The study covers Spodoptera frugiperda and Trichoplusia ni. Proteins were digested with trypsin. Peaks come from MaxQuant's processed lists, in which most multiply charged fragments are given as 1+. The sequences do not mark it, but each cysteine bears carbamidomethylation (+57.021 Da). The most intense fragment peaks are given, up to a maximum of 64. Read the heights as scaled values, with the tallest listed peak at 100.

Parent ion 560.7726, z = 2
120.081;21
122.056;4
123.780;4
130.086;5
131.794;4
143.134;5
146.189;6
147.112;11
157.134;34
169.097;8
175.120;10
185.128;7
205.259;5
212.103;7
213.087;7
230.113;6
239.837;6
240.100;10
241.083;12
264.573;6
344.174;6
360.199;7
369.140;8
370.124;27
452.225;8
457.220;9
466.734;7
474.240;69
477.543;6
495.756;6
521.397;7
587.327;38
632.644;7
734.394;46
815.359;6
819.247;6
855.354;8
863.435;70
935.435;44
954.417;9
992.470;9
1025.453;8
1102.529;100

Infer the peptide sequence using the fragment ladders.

The precursor sits at m/z 560.7726 with charge 2+, so the neutral mass is 1119.531 Da.

From a start of water plus a proton (19.018), the y ions read from the C-terminal end:
y1 175.120: +156.102 = R
y3 360.199: +185.079 = a gap that could be A + N, or G + Q
y4 474.240: +114.041 = N
y5 587.327: +113.087 = L/I
y6 734.394: +147.067 = F
y7 863.435: +129.041 = E
y8 992.470: +129.035 = E
What is left from the last y ion to MH+: 128.07 = Q

Combined: QEEFLN{185.079}R. These steps give only the mass of each gap. Read L as L or I.

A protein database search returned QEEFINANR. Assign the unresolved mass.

AN weighs 185.080, for the gap of 185.079.
Peptide mass: 1119.531 Da (calculated).

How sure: 99%
Ions assigned: 120.081: imm(F); 175.120: y1; 230.113: a2; 240.100: b2-H2O; 241.083: b2-NH3; 360.199: y3; 369.140: b3-H2O; 370.124: b3-NH3; 457.220: y4-NH3; 474.240: y4; 587.327: y5; 734.394: y6; 815.359: b7-NH3; 863.435: y7; 992.470: y8